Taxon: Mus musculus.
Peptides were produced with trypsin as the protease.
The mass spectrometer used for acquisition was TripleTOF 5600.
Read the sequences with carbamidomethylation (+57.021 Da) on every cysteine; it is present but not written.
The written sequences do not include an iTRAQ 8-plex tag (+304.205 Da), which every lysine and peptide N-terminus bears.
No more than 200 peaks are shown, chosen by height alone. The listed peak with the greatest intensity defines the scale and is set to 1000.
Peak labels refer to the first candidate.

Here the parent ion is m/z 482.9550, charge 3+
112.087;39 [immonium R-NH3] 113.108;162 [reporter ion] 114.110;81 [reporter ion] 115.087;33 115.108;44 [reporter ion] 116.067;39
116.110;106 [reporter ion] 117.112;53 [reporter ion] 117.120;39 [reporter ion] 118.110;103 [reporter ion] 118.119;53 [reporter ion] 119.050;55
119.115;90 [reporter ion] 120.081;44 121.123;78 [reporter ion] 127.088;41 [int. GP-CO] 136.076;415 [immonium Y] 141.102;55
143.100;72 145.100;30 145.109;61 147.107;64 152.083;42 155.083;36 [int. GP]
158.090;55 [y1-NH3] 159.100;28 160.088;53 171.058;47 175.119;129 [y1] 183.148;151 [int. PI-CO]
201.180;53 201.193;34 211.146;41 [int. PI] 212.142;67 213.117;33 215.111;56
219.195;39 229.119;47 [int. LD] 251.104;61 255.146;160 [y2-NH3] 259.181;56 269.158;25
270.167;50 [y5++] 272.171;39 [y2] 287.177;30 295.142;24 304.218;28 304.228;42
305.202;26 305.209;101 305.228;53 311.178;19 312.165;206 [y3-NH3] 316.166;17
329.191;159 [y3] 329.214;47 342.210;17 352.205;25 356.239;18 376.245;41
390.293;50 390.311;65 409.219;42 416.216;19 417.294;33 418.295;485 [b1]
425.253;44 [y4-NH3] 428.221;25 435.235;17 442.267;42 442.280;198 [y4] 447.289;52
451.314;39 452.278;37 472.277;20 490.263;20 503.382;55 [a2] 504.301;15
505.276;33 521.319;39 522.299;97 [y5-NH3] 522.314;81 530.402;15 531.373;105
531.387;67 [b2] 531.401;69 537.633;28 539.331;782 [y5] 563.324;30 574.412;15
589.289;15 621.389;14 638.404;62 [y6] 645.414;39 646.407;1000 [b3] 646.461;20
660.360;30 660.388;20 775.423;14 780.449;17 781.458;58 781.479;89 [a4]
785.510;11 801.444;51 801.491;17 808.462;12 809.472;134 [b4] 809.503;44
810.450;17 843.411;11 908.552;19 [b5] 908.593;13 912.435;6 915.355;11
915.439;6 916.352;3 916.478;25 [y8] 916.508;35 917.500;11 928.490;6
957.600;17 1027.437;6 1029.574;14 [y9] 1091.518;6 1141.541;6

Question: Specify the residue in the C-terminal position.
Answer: Arginine (R).

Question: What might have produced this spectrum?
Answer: LLDYVPIGPR - 0.99

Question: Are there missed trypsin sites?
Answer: Missed cleavages: none.

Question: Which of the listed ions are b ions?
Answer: b1, b2, b3, b4 and b5.